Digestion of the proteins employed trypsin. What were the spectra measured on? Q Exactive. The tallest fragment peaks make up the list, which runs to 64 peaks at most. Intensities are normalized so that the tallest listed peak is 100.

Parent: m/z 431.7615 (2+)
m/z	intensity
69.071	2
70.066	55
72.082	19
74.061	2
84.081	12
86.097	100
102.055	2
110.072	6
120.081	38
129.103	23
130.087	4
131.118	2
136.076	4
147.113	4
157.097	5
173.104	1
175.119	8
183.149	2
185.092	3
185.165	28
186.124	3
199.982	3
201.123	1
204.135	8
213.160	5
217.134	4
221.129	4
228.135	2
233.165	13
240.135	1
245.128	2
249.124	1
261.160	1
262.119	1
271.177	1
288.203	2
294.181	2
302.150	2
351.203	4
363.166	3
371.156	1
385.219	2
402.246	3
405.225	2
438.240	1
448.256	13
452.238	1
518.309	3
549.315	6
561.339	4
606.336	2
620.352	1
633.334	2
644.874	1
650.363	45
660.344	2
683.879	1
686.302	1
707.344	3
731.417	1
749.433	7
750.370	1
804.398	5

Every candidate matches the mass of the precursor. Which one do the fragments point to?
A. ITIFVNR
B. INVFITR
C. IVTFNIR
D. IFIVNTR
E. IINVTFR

The answer is C. Totals of matched b and y ions: 2 for A, 3 for B, 7 for C, 3 for D and 2 for E.

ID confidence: confident
Peak labels:
| m/z | ion |
|---|---|
| 175.119 | y1 +R |
| 288.203 | y2 +I |
| 402.246 | y3 +N |
| 549.315 | y4 +F |
| 650.363 | y5 +T |
| 749.433 | y6 +V |
| 213.160 | b2 +IV |
| 271.177 | y2-NH3 |
| 385.219 | y3-NH3 |
| 633.334 | y5-NH3 |
| 731.417 | y6-H2O |
| 185.165 | a2 |
| 201.123 | internal VT |
| 221.129 | internal TF-CO |
| 228.135 | internal NI |
| 249.124 | internal TF |
| 262.119 | internal FN |
| 363.166 | internal TFN |
| 72.082 | V immonium |
| 74.061 | T immonium |
| 86.097 | L/I immonium |
| 120.081 | F immonium |